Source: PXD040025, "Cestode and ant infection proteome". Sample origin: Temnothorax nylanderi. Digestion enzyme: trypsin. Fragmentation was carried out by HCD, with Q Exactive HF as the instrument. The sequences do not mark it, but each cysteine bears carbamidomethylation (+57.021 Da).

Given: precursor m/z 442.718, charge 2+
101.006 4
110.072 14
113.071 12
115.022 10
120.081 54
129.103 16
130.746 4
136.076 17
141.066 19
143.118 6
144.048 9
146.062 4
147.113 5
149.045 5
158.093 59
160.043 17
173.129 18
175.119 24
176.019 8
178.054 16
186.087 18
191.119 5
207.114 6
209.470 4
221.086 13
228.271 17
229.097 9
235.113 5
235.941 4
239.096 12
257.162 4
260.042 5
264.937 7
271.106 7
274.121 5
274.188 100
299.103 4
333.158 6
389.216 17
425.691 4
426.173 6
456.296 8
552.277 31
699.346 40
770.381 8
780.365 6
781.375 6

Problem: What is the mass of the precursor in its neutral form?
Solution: Multiplying (m/z − 1.00728) by 2 gives a neutral mass of 883.421 Da.

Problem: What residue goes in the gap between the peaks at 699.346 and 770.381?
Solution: Observed difference: 71.035. Matching residue: alanine (A). Residue mass: 71.037.

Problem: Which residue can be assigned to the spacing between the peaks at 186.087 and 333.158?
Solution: A residue mass of 147.068, that of phenylalanine (F), matches the observed gap of 147.071.

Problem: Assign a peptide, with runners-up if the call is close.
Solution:
  NAFYDVR, probability 99%

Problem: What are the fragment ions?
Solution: 120.081 [immonium F] | 136.076 [immonium Y] | 158.093 [a2] | 175.119 [y1] | 186.087 [b2] | 257.162 [y2-NH3] | 274.188 [y2] | 333.158 [b3] | 389.216 [y3] | 552.277 [y4] | 699.346 [y5] | 770.381 [y6]

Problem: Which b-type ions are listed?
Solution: b2 and b3.

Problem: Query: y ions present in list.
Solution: y1, y2, y3, y4, y5 and y6.

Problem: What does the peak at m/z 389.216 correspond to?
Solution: Ion: y3. m/z: 389.216. Corresponds to the last 3 residues (DVR), charge 1+.

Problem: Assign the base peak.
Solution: The annotation at m/z 274.188 is y2, which stands for the last 2 residues (VR), charge 1+.